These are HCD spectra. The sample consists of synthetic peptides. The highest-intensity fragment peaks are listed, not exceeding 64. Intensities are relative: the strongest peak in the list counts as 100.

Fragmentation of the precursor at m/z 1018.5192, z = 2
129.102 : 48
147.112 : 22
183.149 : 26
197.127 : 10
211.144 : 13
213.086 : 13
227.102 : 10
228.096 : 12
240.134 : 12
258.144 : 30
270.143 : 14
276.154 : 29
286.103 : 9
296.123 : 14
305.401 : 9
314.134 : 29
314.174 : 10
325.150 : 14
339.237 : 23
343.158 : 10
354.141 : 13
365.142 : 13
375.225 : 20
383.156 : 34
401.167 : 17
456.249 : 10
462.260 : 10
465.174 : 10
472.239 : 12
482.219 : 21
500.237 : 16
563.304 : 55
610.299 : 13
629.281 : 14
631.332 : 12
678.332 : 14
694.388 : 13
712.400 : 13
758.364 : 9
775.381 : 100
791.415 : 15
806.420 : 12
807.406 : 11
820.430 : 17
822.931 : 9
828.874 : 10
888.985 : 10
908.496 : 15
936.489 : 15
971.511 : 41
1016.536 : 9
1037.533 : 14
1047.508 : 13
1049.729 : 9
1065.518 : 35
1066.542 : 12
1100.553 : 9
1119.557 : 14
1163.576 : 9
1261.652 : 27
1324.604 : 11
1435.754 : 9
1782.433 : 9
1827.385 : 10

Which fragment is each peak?
147.112 y1+, 276.154 y2+, 375.225 y3+, 462.260 y4+, 563.304 y5+, 678.332 y6+, 775.381 y7+, 971.511 y9+, 1100.553 y10+, 343.158 b4+, 456.249 b5+, 712.400 b7+, 936.489 b9+, 1065.518 b10+, 1261.652 b12+, 631.332 b12++, 129.102 y1-H2O+, 258.144 y2-H2O+, 758.364 y7-NH3+, 610.299 y11-H2O++, 228.096 b3-H2O+, 325.150 b4-H2O+, 694.388 b7-H2O+, 1047.508 b10-H2O+, 908.496 a9+, 1037.533 a10+, 183.149 internal PI-CO, 197.127 internal PV, 211.144 internal PI, 213.086 internal PD, 227.102 internal EP, 296.123 internal PDT-H2O, 314.134 internal PDT, 339.237 internal PIK, 354.141 internal SHE, 401.167 internal PDTS, 500.237 internal PDTSV, 629.281 internal PDTSVE

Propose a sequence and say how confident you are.
ASSPIKQSHEPVPDTSVEK
Probability: 99%

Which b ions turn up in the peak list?
b4, b5, b7, b9, b10 and b12.